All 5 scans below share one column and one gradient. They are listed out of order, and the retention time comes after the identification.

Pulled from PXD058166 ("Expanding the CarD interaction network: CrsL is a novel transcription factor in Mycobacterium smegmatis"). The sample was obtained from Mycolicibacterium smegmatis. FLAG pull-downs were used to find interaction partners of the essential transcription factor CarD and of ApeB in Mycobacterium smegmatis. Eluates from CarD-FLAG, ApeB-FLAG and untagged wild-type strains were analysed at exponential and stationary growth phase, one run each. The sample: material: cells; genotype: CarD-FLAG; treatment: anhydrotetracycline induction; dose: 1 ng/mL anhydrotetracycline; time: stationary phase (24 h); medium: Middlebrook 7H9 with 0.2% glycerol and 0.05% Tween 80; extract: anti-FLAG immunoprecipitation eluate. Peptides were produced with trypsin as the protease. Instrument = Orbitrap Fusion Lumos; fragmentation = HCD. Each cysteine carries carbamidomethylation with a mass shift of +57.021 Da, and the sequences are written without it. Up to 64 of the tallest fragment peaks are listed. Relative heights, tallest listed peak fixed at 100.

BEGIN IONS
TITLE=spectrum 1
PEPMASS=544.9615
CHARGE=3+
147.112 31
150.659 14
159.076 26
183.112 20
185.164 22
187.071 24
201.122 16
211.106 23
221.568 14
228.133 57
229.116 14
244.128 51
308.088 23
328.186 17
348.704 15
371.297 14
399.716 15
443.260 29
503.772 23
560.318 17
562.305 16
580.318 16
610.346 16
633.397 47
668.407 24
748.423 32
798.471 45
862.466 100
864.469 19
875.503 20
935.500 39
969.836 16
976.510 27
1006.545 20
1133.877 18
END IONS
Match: DALDVLAAANVHPQAK
Reliability: very high, 99%
Could also be: none found
Peak identities:
y1: 147.11
a2: 159.08
b2: 187.07
y2-NH3: 201.12
int(LDV): 328.19
y4: 443.26
y10++: 503.77
y11++: 560.32
y5: 580.32
y8: 864.47
y9: 935.50
y10: 1006.55
RT (min): 43.0

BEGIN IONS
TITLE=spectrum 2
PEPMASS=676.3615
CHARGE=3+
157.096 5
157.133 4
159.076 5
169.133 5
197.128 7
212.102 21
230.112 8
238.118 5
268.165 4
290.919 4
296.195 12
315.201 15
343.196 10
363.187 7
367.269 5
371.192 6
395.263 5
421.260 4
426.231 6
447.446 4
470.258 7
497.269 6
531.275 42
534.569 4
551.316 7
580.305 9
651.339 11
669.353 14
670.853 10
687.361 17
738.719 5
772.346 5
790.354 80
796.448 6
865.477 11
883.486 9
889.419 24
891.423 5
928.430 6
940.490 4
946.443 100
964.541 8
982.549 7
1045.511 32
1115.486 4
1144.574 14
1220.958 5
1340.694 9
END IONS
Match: ASAIATTAPVVVGVDGSPASEK
Reliability: very high, 99%
Could also be: none found
Peak identities:
int(VG): 157.10
b2: 159.08
int(PV-CO): 169.13
int(PV): 197.13
b3-H2O: 212.10
b3: 230.11
int(APV): 268.17
int(PVV): 296.20
a4: 315.20
b4: 343.20
y3: 363.19
int(TTAP): 371.19
int(PVVV): 395.26
b6-H2O: 497.27
y5: 531.28
b8-H2O: 669.35
y14++: 670.85
b8: 687.36
y8-H2O: 772.35
y8: 790.35
b10-H2O: 865.48
b10: 883.49
y9: 889.42
y10-H2O: 928.43
y10: 946.44
b11-H2O: 964.54
b11: 982.55
y11: 1045.51
y12: 1144.57
y14: 1340.69
RT (min): 39.2

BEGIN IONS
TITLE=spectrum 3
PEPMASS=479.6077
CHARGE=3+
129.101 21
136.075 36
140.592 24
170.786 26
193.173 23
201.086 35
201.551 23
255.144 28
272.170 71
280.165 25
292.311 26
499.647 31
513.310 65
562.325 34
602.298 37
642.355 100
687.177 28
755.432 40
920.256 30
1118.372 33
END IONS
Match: AELPSLAIEQIPR
Reliability: very high, 99%
Could also be: none found
Peak identities:
b2: 201.09
y2-NH3: 255.14
y2: 272.17
y4: 513.31
y10++: 562.33
y5: 642.36
y6: 755.43
RT (min): 51.2

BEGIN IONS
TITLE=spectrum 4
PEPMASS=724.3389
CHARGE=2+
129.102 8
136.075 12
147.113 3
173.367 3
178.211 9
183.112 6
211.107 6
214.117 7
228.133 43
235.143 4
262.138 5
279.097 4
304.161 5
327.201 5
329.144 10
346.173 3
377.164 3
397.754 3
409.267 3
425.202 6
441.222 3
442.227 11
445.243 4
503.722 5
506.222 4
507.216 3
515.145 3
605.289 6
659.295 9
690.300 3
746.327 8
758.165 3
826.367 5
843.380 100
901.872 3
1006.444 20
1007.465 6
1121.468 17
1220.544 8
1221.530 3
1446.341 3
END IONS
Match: LNVDYPSPEEER
Reliability: very high, 99%
Could also be: none found
Peak identities:
immonium Y: 136.08
b2-NH3: 211.11
int(NV): 214.12
b2: 228.13
int(DY): 279.10
y2: 304.16
b3: 327.20
int(NVD): 329.14
b4-NH3: 425.20
b4: 442.23
y8++: 503.72
b5: 605.29
y5: 659.30
y6: 746.33
y7: 843.38
y8: 1006.44
y9: 1121.47
y10: 1220.54
RT (min): 30.7

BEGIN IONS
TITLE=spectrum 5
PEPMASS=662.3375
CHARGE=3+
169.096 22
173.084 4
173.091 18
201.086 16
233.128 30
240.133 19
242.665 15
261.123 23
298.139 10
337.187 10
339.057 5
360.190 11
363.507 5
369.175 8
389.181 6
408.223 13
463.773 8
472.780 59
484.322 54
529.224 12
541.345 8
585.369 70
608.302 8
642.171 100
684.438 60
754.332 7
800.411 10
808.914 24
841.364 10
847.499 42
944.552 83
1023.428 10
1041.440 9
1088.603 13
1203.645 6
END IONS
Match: AEPAPAASSDGSPYVTPLVR
Reliability: very high, 99%
Could also be: none found
Peak identities:
int(PA): 169.10
a2: 173.09
b2: 201.09
int(PY-CO): 233.13
int(APA): 240.13
y4++: 242.67
int(PY): 261.12
b3: 298.14
int(PAPA): 337.19
int(PYV): 360.19
b4: 369.18
int(PAPAA): 408.22
y8-H2O++: 463.77
y8++: 472.78
y4: 484.32
int(PAASSD): 529.22
y5: 585.37
b7: 608.30
y6: 684.44
y16++: 808.91
y7: 847.50
y8: 944.55
b12-H2O: 1023.43
b12: 1041.44
y10: 1088.60
RT (min): 39.6